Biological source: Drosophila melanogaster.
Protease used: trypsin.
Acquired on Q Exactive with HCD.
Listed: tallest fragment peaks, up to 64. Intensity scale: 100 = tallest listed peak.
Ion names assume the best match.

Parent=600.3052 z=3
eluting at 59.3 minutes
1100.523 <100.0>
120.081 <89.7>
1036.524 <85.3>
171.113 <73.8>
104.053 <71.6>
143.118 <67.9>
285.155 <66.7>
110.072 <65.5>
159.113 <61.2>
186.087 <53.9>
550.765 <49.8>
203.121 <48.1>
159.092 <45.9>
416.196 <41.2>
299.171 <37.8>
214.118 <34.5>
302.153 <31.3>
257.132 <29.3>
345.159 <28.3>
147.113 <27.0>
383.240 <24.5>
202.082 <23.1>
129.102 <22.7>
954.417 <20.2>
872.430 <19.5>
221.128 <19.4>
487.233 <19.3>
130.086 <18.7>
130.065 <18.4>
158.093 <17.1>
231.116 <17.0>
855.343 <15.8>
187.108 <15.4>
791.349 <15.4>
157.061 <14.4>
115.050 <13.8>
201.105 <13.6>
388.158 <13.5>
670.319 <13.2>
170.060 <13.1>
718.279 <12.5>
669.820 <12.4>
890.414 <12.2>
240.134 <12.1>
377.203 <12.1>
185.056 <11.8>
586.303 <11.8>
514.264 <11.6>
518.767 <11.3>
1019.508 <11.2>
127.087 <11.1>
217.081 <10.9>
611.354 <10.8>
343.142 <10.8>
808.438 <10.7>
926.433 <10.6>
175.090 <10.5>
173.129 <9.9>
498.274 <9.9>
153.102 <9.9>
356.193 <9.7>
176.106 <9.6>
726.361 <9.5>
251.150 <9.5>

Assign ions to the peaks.
y1 +K at 147.113, y3 +HV at 383.240, y5 +LD at 611.354, y7 +NM[Oxidation] at 872.430, y9 +PM at 1100.523, y9++ at 550.765, b2 +VA at 171.113, b3 +M at 302.153, b6 +VNA at 586.303, y1-H2O at 129.102, y1-NH3 at 130.086, y9-CH4SO at 1036.524, y9-CH4SO++ at 518.767, b2-H2O at 153.102, a2 at 143.118, int(VNA) at 285.155, int(NAI) at 299.171, int(PMN) at 343.142, int(MVN) at 345.159, int(AMVN) at 416.196, imm M at 104.053, imm H at 110.072

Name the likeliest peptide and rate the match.
* VAMVNAIPMNM[Oxidation]LDHVK (very likely)

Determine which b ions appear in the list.
b2, b3 and b6.

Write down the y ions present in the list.
y1, y3, y5, y7 and y9.